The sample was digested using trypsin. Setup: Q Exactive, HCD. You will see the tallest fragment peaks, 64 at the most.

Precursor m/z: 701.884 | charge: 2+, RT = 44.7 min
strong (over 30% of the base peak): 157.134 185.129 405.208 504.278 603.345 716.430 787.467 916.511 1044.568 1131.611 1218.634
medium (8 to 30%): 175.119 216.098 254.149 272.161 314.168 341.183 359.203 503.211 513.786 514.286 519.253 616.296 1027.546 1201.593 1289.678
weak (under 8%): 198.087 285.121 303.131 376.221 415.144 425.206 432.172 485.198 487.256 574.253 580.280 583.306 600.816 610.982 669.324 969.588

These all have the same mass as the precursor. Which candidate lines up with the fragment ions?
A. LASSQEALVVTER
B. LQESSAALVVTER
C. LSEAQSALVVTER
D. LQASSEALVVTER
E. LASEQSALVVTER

Best fit: A
Matches among the b and y ions: 15 for A, 8 for B, 8 for C, 10 for D and 12 for E.

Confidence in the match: near certain, 99%
What each peak is:
- a(2), 157.134
- y(1), 175.119
- b(2), 185.129
- internal-SQ-H2O, 198.087
- internal-SQ, 216.098
- b(3)-H2O, 254.149
- b(3), 272.161
- internal-SSQ-H2O, 285.121
- internal-SSQ, 303.131
- b(4)-H2O, 341.183
- y(3), 405.208
- internal-SSQE, 432.172
- b(5), 487.256
- y(4), 504.278
- y(9)-H2O++, 513.786
- y(9)-H2O++ 13C, 514.286
- y(11)-H2O++, 600.816
- y(5), 603.345
- b(6), 616.296
- b(7)-H2O, 669.324
- y(6), 716.430
- y(7), 787.467
- y(8), 916.511
- y(9)-NH3, 1027.546
- y(9), 1044.568
- y(10), 1131.611
- y(11), 1218.634
- y(12), 1289.678